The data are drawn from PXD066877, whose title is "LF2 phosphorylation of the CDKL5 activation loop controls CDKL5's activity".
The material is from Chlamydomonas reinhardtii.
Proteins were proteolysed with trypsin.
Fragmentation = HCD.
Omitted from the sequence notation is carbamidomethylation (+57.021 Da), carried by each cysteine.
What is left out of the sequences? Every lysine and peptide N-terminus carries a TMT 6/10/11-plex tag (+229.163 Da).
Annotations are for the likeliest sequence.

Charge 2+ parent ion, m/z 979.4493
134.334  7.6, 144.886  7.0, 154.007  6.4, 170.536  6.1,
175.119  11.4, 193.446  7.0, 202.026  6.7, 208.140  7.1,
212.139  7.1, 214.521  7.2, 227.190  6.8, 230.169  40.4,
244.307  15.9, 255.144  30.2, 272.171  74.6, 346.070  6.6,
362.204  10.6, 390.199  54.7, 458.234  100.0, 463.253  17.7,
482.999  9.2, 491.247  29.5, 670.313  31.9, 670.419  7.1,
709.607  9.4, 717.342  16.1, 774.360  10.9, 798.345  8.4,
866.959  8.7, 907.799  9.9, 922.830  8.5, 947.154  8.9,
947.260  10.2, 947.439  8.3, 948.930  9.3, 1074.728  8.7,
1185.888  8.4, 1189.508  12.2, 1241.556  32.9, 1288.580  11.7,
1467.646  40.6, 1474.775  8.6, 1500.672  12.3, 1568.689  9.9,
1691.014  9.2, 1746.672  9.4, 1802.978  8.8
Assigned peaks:
175.12	y1
272.17	y2
458.23	y4
670.31	y6
1241.56	y12
1467.65	y14
1568.69	y15
390.20	b1
491.25	b2
717.34	b4
774.36	b5
1189.51	b9
1288.58	b10
1500.67	b12
255.14	y2-NH3
362.20	a1
463.25	a2
230.17	whole tag
Plausible peptides:
* CTPEGPCSAVPDGEPR 99%
PTMs: only the fixed ones | Chemical formula: C77[13C]4H129N22[15N]O29S2 | Calculated monoisotopic mass: 1956.8873 Da | Intensity explained: 69% | Protein match: Cilia- and flagella-associated protein 44 (CHLRE_09g386736v5, A0A2K3DCF8) | Protein positions: 154-169 | Species: Chlamydomonas reinhardtii | Order not fixed by the main ion series: P3-E4, P6-A9, P11-D12, G13-E14